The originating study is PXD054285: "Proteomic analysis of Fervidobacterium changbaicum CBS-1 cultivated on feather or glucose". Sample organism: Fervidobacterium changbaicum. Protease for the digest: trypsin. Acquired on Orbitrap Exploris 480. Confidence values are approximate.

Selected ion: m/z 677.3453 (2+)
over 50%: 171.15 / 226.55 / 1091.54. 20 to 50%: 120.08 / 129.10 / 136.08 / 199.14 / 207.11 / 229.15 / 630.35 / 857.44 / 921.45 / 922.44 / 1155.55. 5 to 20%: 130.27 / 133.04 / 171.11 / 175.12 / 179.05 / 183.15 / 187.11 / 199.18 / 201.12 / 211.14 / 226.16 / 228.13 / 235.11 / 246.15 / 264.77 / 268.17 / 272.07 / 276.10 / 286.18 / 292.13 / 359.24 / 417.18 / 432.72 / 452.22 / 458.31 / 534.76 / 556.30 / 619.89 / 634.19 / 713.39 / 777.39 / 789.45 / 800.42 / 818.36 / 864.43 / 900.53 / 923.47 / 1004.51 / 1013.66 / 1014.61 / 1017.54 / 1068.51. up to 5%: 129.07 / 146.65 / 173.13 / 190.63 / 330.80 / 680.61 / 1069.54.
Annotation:
y1 +R 175.12
y2 +A 246.15
y3 +L 359.24
y4 +V 458.31
y6 +GD 630.35
y7 +M(+15.99) 777.39
y8 +S 864.43
y8²⁺ 432.72
y9 +G 921.45
y10 +F 1068.51
y10²⁺ 534.76
y11 +S 1155.55
b2 +VV 199.14
b3 +S 286.18
y5-NH3 556.30
y7-CH4SO 713.39
y8-CH4SO 800.42
y9-CH4SO 857.44
y9-H2O²⁺ 452.22
y11-CH4SO 1091.54
b3-H2O 268.17
a2 171.15
internal-SFG 292.13
F immonium 120.08
Sequences that fit:
  VVSFGSM(+15.99)GDVLAR	almost certain
Elemental formula: C58H96N16O19S
Calculated monoisotopic mass: 1352.6758 Da
Precursor error: +0.2 ppm
Backbone bonds with an ion: 10 of 12
Species: Fervidobacterium changbaicum
Measured neutral mass: 1352.676 Da